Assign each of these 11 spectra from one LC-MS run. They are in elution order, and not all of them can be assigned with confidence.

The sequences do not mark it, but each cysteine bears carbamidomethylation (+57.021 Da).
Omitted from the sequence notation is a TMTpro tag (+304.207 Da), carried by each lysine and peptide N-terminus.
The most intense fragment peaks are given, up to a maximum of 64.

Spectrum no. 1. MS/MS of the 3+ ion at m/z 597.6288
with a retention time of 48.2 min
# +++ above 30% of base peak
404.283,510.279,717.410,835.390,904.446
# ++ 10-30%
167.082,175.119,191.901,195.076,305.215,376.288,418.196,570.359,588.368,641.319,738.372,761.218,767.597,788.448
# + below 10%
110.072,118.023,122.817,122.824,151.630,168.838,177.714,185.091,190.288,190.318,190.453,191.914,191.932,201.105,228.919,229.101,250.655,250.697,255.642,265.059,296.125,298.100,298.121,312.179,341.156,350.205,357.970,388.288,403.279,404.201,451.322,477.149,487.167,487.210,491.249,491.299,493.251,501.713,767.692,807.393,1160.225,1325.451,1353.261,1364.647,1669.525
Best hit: VPSEAPS(+79.97)PMPTHR picked at isotope +1, very high, 99%
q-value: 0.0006
Peak identities:
110.072: imm(H)
167.082: internal PS-H2O
175.119: y1
185.091: internal PS
201.105: internal PM-CO
229.101: internal PM
255.642: y4++
265.059: internal PS(+79.97)
305.215: whole tag
312.179: y2
376.288: a1
404.201: y7-H3PO4++
404.283: b1
493.251: y4-NH3
501.713: y8++
510.279: y4
570.359: b3-H2O
588.368: b3
641.319: y5
717.410: b4
738.372: y6
788.448: b5
807.393: y7-H3PO4
904.446: y8-H3PO4

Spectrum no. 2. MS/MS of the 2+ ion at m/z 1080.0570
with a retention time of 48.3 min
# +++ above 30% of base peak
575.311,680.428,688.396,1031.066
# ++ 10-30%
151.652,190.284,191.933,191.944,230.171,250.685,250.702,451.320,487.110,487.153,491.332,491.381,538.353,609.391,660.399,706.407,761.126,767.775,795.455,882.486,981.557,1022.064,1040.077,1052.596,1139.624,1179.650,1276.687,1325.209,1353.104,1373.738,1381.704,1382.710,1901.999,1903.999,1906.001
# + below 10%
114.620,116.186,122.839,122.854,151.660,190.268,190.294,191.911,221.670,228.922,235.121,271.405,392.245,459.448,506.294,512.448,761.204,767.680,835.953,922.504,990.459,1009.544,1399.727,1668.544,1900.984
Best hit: SNSLPHS(+79.97)AVSN(+0.98)AASK, high, 90%
Peak identities:
235.121: internal PH
392.245: b1
451.320: y1
506.294: b2
538.353: y2
575.311: b3-H2O
609.391: y3
680.428: y4
688.396: b4-H2O
706.407: b4
795.455: y5
882.486: y6
922.504: b6-H2O
981.557: y7
1009.544: b7-H3PO4
1031.066: prec-H3PO4++
1052.596: y8
1179.650: b9-H3PO4
1381.704: b11-H3PO4
1382.710: b11-H3PO4 isotope

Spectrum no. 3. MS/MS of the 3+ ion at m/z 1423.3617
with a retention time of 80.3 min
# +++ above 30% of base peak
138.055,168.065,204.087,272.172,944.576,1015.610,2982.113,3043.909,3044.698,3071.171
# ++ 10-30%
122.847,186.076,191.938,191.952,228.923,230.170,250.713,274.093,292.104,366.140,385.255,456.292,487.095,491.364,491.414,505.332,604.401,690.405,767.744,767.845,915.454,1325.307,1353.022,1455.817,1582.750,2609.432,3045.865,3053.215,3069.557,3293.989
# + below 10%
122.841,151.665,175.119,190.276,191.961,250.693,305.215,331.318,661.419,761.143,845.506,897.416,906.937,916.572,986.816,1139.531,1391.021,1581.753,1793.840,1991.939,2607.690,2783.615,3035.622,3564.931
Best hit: TVVGPSVAPGNTAPSPSSPTS(+79.97)PTPDGTASSEMNNPHAIPR picked at isotope +1, very low, 30%; or TVVGPSVAPGNTAPS(+79.97)PSSPTSPTPDGTASSEMNNPHAIPR picked at isotope +1, very low, 25%; or TVVGPSVAPGNTAPSPSS(+79.97)PTSPTPDGTASSEMNNPHAIPR picked at isotope +1, very low, 20%; or TVVGPSVAPGNTAPSPS(+79.97)SPTSPTPDGTASSEMNNPHAIPR picked at isotope +1, very low, 5%
Peak identities (first sequence):
175.119: y1
272.172: y2
305.215: whole tag
385.255: y3
456.292: y4
505.332: b2
604.401: b3
661.419: b4
690.405: y6
845.506: b6
897.416: y17++
944.576: b7
1015.610: b8
1455.817: b13
1581.753: y15
1582.750: y15 isotope
1793.840: y17
1991.939: y19

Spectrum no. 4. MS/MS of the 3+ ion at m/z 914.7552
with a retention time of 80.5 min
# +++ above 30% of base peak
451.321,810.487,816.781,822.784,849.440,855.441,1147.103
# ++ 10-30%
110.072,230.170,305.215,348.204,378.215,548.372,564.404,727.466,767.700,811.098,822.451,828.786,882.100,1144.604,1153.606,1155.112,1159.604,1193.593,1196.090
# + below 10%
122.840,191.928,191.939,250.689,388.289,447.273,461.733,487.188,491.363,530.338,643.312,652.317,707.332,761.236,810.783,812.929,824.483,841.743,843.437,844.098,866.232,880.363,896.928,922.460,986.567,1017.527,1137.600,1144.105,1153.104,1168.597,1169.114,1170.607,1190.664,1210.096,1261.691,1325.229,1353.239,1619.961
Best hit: S(+79.97)RS(+79.97)RS(+79.97)PHEAGFCVYLK, high, 85%
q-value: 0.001
Peak identities:
110.072: imm(H)
305.215: whole tag
451.321: y1
530.338: b2-H3PO4
564.404: y2
727.466: y3
812.929: y11++
882.100: prec-H3PO4+++
986.567: y5
1190.664: y7
1261.691: y8

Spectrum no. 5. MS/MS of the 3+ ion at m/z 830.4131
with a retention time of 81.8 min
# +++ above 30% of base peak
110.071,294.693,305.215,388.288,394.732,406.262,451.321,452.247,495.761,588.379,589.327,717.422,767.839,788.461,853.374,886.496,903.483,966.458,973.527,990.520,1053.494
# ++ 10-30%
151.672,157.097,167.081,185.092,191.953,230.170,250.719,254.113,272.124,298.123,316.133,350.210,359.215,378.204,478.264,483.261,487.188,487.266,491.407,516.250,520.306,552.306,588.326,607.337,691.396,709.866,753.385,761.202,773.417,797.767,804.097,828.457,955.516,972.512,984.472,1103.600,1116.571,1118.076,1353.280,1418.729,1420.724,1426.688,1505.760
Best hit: TNSPS(+79.97)ISPSMLSN(+0.98)AEHK, high, 90%
Peak identities:
110.071: imm(H)
157.097: internal SP-CO
167.081: internal SP-H2O
185.092: internal SP
254.113: internal SPS-H2O
272.124: internal SPS
294.693: y2++
298.123: internal PSM-H2O
305.215: whole tag
316.133: internal PSM
350.210: y3-H2O++
359.215: y3++
394.732: y4++
406.262: b1
451.321: y1
452.247: y5++
495.761: y6++
516.250: internal PSMLS
520.306: b2
552.306: y7++
588.379: y2
589.327: b3-H2O
607.337: b3
709.866: y10++
717.422: y3
753.385: y11++
773.417: b5-H3PO4
788.461: y4
853.374: b5-H2O
886.496: b6-H3PO4
903.483: y5
966.458: b6-H2O
972.512: y6-H2O
973.527: b7-H3PO4
984.472: b6
990.520: y6
1053.494: b7-H2O
1103.600: y7
1418.729: y10
1505.760: y11

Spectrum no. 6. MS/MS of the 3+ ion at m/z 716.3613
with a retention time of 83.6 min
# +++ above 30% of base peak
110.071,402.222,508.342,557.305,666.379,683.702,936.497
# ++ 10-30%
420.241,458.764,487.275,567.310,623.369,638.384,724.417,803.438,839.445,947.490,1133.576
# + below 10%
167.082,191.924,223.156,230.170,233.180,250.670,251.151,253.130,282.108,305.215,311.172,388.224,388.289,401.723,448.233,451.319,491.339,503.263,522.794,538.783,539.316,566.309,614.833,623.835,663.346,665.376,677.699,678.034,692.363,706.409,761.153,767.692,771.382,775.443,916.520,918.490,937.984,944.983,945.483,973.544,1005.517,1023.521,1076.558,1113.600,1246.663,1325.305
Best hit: DFVHLGASPDT(+79.97)N(+0.98)GK, high, 90%
Peak identities:
110.071: imm(H)
223.156: internal HL-CO
251.151: internal HL
305.215: whole tag
402.222: b4++
420.241: b1
451.319: y1
458.764: b5++
487.275: b6++
503.263: y7-H3PO4++
508.342: y2
522.794: b7++
538.783: y8-H3PO4++
539.316: a2
557.305: b8-H2O++
566.309: b8++
567.310: b2
614.833: b9++
623.369: y3
623.835: y10-H3PO4++
638.384: a3
663.346: b10-H2O++
666.379: b3
683.702: prec-H3PO4+++
692.363: y11-H3PO4++
706.409: y4-H3PO4
771.382: b12-H3PO4++
775.443: a4
803.438: b4
916.520: b5
918.490: y6-H3PO4
973.544: b6
1005.517: y7-H3PO4
1076.558: y8-H3PO4
1113.600: b8-H2O
1133.576: y9-H3PO4
1246.663: y10-H3PO4

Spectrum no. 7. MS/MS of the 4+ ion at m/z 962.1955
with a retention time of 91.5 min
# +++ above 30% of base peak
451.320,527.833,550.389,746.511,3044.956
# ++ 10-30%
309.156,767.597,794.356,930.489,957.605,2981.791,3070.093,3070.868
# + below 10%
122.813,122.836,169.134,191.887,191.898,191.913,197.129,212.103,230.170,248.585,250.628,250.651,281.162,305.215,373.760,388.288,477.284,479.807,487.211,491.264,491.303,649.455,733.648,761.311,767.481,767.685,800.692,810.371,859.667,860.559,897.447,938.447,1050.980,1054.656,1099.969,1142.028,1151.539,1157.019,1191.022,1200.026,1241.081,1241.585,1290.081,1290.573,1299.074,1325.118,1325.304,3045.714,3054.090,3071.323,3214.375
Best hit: QKSNSQCDS(+79.97)HDEEIS(+79.97)PT(+79.97)PPNPVVK, very low, 15%; or QKSNS(+79.97)QCDS(+79.97)HDEEIS(+79.97)PTPPNPVVK, very low, 15%; or QKS(+79.97)NSQCDS(+79.97)HDEEIS(+79.97)PTPPNPVVK, very low, 10%; or QKSNS(+79.97)QCDSHDEEIS(+79.97)PT(+79.97)PPNPVVK, very low, 10%
Peak identities (first sequence):
305.215: whole tag
309.156: internal PPN
373.760: y4++
451.320: y1
527.833: y7++
550.389: y2
649.455: y3
746.511: y4
860.559: y5
957.605: y6
1054.656: y7

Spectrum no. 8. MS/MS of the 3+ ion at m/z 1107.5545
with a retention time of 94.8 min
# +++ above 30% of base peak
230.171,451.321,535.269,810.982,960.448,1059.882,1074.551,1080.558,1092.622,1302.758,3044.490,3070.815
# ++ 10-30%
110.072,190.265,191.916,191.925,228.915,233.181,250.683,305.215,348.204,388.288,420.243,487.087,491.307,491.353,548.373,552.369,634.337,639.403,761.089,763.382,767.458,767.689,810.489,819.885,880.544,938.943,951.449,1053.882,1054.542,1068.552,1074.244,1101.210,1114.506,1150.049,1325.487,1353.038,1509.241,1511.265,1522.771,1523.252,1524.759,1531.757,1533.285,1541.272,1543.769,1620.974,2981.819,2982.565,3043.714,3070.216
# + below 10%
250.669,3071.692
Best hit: DDVEGMMSQGQRPTT(+79.97)PIPDIQSTK picked at isotope +1, moderate, 80%; or DDVEGMMSQGQRPT(+79.97)TPIPDIQSTK picked at isotope +1, very low, 10%; or DDVEGMMS(+79.97)QGQRPTTPIPDIQSTK picked at isotope +1, very low, 5%
Peak identities (first sequence):
305.215: whole tag
420.243: b1
451.321: y1
535.269: b2
552.369: y2
634.337: b3
639.403: y3
763.382: b4
767.458: y4
819.885: b12++
880.544: y5
951.449: b6
960.448: b15-H3PO4++
1074.551: prec-H3PO4+++
1092.622: y7
1101.210: prec-H2O+++
1114.506: b17++
1302.758: y9

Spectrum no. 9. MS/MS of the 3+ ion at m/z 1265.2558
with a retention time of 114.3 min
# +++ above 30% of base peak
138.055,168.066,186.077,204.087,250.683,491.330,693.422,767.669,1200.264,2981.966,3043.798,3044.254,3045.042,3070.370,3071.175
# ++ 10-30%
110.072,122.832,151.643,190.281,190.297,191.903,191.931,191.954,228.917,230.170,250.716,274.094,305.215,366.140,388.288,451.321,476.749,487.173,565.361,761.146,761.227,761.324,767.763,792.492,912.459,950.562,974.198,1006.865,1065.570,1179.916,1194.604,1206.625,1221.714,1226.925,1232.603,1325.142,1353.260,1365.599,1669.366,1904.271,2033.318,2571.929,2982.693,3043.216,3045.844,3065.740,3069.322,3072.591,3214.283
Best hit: unassigned

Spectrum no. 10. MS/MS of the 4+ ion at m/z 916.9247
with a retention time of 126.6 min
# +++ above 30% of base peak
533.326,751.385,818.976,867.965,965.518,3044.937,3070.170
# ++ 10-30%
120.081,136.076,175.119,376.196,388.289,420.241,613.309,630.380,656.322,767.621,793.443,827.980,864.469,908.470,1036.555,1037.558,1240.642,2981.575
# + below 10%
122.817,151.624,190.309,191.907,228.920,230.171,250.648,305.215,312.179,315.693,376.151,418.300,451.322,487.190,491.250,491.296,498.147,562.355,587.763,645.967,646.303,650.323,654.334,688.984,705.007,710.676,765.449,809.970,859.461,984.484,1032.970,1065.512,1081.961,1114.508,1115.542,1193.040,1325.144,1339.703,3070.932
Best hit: LDPYDS(+79.97)S(+79.97)EDDKEYVGFATLPN(+0.98)QVHR, low, 60%; or LDPYDS(+79.97)S(+79.97)EDDKEYVGFATLPNQ(+0.98)VHR, very low, 30%
Peak identities (first sequence):
120.081: imm(F)
136.076: imm(Y)
175.119: y1
305.215: whole tag
312.179: y2
376.151: internal DPY
376.196: y6++
418.300: b1
533.326: b2
562.355: internal KE
630.380: b3
654.334: y5
751.385: y6
765.449: a4
793.443: b4
864.469: y7
908.470: b5
965.518: y8
1032.970: b12-H3PO4++
1036.555: y9
1037.558: y9 isotope
1081.961: b12++
1114.508: b13-H3PO4++
1240.642: y11
1339.703: y12

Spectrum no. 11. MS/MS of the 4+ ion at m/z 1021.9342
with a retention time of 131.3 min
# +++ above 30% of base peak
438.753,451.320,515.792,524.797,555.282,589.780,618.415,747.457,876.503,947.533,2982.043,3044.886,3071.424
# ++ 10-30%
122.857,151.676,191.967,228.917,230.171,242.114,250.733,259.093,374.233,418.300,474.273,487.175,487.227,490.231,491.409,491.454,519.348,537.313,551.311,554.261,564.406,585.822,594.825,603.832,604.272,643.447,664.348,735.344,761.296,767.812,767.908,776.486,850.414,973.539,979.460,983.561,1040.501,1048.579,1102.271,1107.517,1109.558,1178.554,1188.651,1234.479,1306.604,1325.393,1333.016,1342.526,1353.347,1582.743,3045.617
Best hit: ETEGEEQAQYM(+15.99)HVGS(+79.97)CQHLS(+79.97)S(+79.97)SAEELRK, very low, 25%; or ETEGEEQAQYM(+15.99)HVGSCQHLS(+79.97)S(+79.97)S(+79.97)AEELRK, very low, 20%; or ETEGEEQAQYM(+15.99)HVGS(+79.97)CQHLS(+79.97)SS(+79.97)AEELRK, very low, 15%; or ETEGEEQAQYM(+15.99)HVGS(+79.97)CQHLSS(+79.97)S(+79.97)AEELRK, very low, 10%
Peak identities (first sequence):
451.320: y1
664.348: b3
850.414: b5
979.460: b6
1107.517: b7
1178.554: b8
1306.604: b9

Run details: In terms of species, the sample is from Mus musculus. Recorded for this sample: material: whole brain; time: postnatal day 21; extract: phosphopeptide immunoaffinity enrichment. The enzyme used for digestion was trypsin. The instrument in this experiment was Orbitrap Fusion; ions were fragmented by HCD.